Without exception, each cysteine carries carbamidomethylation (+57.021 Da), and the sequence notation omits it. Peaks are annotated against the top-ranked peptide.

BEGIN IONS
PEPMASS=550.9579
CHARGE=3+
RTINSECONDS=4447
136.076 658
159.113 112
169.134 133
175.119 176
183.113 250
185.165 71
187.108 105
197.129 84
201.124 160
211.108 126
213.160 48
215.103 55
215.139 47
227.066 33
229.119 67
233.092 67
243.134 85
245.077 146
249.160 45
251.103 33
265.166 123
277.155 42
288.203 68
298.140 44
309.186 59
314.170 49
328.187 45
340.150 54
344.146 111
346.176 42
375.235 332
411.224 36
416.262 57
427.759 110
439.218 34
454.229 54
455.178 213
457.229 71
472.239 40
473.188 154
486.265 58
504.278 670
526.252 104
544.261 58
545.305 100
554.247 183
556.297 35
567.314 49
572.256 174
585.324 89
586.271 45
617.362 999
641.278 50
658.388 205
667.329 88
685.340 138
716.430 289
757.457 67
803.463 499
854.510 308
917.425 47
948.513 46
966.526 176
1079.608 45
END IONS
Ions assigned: {"y1": 175.12, "y2": 288.20, "y3": 375.24, "y4": 504.28, "y5": 617.36, "y5^2+": 309.19, "y6": 716.43, "y7": 803.46, "y8": 966.53, "y9": 1079.61, "b2": 229.12, "b4": 473.19, "b5": 572.26, "b6": 685.34, "y4-18": 486.27, "y8-18": 948.51, "b2-18": 211.11, "b3-18": 340.15, "b4-18": 455.18, "b5-18": 554.25, "b6-18": 667.33, "b8-18": 917.43, "a2": 201.12, "a5": 544.26, "internal SV-28": 159.11, "internal VL-28": 185.17, "internal SV": 187.11, "internal VL": 213.16, "internal DV": 215.10, "internal LE-28": 215.14, "internal ED-18": 227.07, "internal YS-18": 233.09, "internal LE": 243.13, "internal ED": 245.08, "internal LY-28": 249.16, "internal YS": 251.10, "internal LY": 277.16, "internal DVL": 328.19, "internal VED": 344.15, "internal EDVL": 457.23, "imm Y": 136.08}
Best candidate: EVEDVLYSVLESIR - secure, 99%
PTMs: none
Theoretical neutral mass: 1649.8512 Da
Mass error: +0.4 ppm
Explained intensity: 76%
Cleavages seen: 11 of 13
From protein: Methionine--tRNA ligase (metG, Q55729)
Protein positions: 448-461
Species: Synechocystis sp.
Observed mass: 1649.852 Da
Order not fixed by the main ion series: E1-V2, E3-D4
Likely interfering peptide: ISAIAELVPVLEAVAR (3+), giving y4 416.26, y5 545.31, b6 585.32, y6 658.39, y7 757.46, y8 854.51

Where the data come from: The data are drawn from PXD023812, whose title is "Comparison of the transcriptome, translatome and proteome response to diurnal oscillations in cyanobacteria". The specimen is from Synechocystis sp. PCC 6803 substr. GT-I. Bead-beating lysis in 8 M urea/TEAB, DTT/CAA reduction-alkylation, Lys-C then trypsin digestion, C18 Sep-Pak cleanup; nanoLC on 50 cm C18 column, 90 min gradient, Q Exactive HF data-dependent Top 8 acquisition. Recorded for this sample: strain: PCC 6803 substrain GT-I; material: cells; medium: BG-11; setting: turbidostat photobioreactor, artificial day-night light regime, 7% CO2. The protease here was trypsin. Mass spectrometer: Q Exactive HF. Fragmentation method: HCD.